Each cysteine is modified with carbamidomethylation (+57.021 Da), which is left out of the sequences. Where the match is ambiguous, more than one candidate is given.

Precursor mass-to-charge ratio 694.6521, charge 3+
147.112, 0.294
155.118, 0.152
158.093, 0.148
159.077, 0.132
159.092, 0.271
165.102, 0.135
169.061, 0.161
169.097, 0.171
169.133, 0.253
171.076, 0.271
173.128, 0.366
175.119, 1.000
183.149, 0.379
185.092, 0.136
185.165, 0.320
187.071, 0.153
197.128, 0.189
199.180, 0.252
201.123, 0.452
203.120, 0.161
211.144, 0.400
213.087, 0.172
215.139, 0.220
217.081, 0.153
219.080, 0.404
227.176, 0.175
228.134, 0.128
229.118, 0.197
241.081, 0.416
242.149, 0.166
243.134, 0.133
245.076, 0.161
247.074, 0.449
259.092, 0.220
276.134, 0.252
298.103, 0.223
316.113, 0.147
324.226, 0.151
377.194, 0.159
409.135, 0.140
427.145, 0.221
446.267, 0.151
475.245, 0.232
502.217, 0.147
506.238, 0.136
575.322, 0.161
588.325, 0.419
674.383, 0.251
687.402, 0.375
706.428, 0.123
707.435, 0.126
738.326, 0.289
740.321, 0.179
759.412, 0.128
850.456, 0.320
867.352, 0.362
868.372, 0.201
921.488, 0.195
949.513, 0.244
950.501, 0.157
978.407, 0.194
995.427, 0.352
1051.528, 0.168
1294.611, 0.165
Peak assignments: {"y1 +R": 175.119, "y3 +YH": 475.245, "y4 +L": 588.325, "y5 +V": 687.402, "y6 +Y": 850.456, "y7 +A": 921.488, "y10 +DEE": 1294.611, "b2 +EG": 187.071, "b3 +E": 316.113, "y1-17": 158.093, "b2-18": 169.061, "b3-18": 298.103, "b4-18": 427.145, "a2": 159.077}
Ranked matches:
1. EGEELVMDEEAYVLYHR	very strong, 99%
Modifications: none; Molecular formula: C91H136N22O32S; Error: -3.2 ppm; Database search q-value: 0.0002; Organism: Homo sapiens

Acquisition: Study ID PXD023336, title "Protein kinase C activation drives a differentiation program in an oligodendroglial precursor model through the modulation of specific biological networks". The biological source of the sample is Homo sapiens. Experimental condition: strain: MO3.13 oligodendroglial cell line; material: cells; treatment: untreated control; medium: DMEM high glucose with 10% FBS. The protease used was trypsin. MS instrument: Q Exactive | fragmentation: HCD.